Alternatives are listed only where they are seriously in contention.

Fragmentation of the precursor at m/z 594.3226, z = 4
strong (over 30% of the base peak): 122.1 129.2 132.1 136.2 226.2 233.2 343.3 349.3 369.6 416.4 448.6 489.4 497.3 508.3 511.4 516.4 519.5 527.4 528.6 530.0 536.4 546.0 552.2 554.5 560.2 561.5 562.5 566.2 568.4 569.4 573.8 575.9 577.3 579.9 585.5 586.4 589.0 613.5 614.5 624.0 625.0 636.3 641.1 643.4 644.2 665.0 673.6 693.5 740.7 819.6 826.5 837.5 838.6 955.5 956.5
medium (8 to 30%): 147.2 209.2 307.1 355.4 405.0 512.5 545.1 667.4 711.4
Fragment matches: 147.2: y1 +K, 343.3: y3 +PV, 568.4: y5 +PK, 740.7: y7 +TA, 837.5: y8 +P, 613.5: y12^2, 209.2: b2 +AH, 511.4: b10^2, 624.0: b12^2 +KP, 826.5: b9-98, 838.6: y8 M+1
Ranking:
1) AHGT[Phospho]PPPVSPKPPPPPTAPKPVK, 75%
2) AHGTPPPVS[Phospho]PKPPPPPTAPKPVK, 25%

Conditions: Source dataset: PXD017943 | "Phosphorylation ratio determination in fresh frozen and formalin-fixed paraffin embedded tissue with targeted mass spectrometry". The sample analysed here came from Homo sapiens. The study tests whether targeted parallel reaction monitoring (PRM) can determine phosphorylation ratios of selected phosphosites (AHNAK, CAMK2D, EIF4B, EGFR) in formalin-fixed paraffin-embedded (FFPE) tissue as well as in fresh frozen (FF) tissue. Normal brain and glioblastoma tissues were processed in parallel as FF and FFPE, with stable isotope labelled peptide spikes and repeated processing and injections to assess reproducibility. Sample conditions: material: formalin-fixed paraffin-embedded brain tissue; clinical group: normal brain. Tandem mass spectra were obtained on Orbitrap Fusion Lumos. The fragment scans are low resolution (about ±0.5 m/z).